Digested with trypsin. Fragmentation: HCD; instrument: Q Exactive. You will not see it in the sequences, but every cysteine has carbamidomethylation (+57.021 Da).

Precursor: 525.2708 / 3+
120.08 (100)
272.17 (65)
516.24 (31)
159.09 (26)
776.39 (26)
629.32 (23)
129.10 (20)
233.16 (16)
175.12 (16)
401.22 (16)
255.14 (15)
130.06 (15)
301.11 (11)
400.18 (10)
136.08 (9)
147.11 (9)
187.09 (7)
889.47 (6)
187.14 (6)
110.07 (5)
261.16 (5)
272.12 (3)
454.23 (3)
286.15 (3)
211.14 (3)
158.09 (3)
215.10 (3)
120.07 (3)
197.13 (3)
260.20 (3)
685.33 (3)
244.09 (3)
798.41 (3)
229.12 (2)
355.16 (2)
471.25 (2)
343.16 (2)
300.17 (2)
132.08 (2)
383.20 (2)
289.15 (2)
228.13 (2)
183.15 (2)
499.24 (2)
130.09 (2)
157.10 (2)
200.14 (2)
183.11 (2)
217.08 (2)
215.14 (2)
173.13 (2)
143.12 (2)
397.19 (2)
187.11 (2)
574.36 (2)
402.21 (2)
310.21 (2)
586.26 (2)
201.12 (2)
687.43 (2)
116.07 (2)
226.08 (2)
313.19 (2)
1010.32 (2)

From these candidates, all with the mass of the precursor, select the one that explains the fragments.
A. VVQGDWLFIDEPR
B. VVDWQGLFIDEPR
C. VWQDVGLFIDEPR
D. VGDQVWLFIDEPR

Pick D, VGDQVWLFIDEPR.

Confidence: 99%
Fragment matches: immonium F = 120.08 | a2 = 129.10 | b2 = 157.10 | y1-NH3 = 158.09 | immonium W = 159.09 | y1 = 175.12 | internal-QV-CO = 200.14 | internal-ID-CO = 201.12 | internal-QV = 228.13 | internal-ID = 229.12 | internal-LF-CO = 233.16 | internal-DQ = 244.09 | y2-NH3 = 255.14 | internal-LF = 261.16 | b3 = 272.12 | y2 = 272.17 | internal-VW = 286.15 | internal-WL = 300.17 | internal-GDQ = 301.11 | internal-DQV = 343.16 | y3-H2O = 383.20 | b4 = 400.18 | y3 = 401.22 | y4 = 516.24 | y5 = 629.32 | b6 = 685.33 | y6 = 776.39 | b7 = 798.41 | y7 = 889.47